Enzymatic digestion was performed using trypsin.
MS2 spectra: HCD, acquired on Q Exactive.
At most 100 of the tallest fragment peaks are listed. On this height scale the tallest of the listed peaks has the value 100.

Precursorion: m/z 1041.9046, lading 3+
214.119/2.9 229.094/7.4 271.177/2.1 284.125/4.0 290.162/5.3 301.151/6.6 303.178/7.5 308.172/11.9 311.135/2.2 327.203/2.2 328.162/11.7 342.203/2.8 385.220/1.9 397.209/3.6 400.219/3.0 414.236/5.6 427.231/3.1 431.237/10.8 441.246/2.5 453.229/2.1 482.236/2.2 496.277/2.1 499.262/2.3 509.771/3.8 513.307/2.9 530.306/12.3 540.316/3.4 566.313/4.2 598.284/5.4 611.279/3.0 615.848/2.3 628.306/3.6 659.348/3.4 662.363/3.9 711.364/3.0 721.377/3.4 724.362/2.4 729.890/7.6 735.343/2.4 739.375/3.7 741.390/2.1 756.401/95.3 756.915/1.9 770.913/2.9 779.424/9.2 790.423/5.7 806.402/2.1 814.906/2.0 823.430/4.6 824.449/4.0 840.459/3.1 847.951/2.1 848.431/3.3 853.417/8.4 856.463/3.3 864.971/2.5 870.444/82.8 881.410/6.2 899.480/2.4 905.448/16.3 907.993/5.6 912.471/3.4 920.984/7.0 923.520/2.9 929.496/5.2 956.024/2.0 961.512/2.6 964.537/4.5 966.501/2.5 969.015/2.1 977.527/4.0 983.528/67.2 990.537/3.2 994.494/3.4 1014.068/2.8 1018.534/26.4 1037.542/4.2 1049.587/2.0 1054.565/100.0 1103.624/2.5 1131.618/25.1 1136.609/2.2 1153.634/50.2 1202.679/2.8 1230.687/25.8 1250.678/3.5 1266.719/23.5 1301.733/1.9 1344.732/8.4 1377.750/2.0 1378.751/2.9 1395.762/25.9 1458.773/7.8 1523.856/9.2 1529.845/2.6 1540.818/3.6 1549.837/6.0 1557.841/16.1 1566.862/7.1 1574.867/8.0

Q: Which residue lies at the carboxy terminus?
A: Residue: arginine (R).

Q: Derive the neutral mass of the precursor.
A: Result 3122.692 Da; calc: (m/z − 1.00728) × 3.

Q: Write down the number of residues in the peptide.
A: Its length is 29 residues.

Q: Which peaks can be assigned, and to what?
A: 214.119 int(VN) | 229.094 int(NN) | 271.177 int(VK[Carbamyl]) | 290.162 b3-H2O | 301.151 int(K[Carbamyl]E) | 303.178 y3 | 308.172 b3 | 327.203 int(LVN) | 328.162 int(VNN) | 342.203 int(DIL) | 385.220 int(NVK[Carbamyl]) | 400.219 int(VK[Carbamyl]E) | 414.236 int(K[Carbamyl]EL) | 427.231 int(VNNV) | 431.237 y4 | 441.246 int(LVNN) | 453.229 b9++ | 499.262 int(NNVK[Carbamyl]) | 509.771 b10++ | 513.307 int(VK[Carbamyl]EL) | 530.306 y5 | 566.313 b11++ | 598.284 int(PSGLQD) | 615.848 b12++ | 659.348 y6 | 662.363 b7 | 721.377 b14-NH3++ | 729.890 b14++ | 739.375 y7-NH3 | 756.401 y7 | 770.913 b15-NH3++ | 779.424 b15++ | 790.423 b8 | 853.417 y8-NH3 | 856.463 b16-NH3++ | 864.971 b16++ | 870.444 y8 | 905.448 b9 | 920.984 b17-NH3++ | 929.496 b17++ | 966.501 y9-NH3 | 977.527 b18-NH3++ | 983.528 y9 | 990.537 a10 | 1018.534 b10 | 1037.542 y10-NH3 | 1054.565 y10 | 1103.624 a11 | 1131.618 b11 | 1136.609 y11-NH3 | 1153.634 y11 | 1230.687 b12 | 1266.719 y12 | 1344.732 b13 | 1377.750 y13-H2O | 1378.751 y13-H2O isotope | 1395.762 y13 | 1458.773 b14 | 1529.845 a15 | 1540.818 b15-NH3 | 1549.837 y14-NH3 | 1557.841 b15 | 1566.862 y14

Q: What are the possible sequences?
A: GLHPSGLQDILVNNVK[Carbamyl]ELVALNPEVQGAR, probability 90%

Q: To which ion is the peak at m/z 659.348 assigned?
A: m/z 659.348 is assigned as y6, that is, the last 6 residues (EVQGAR), charge 1+.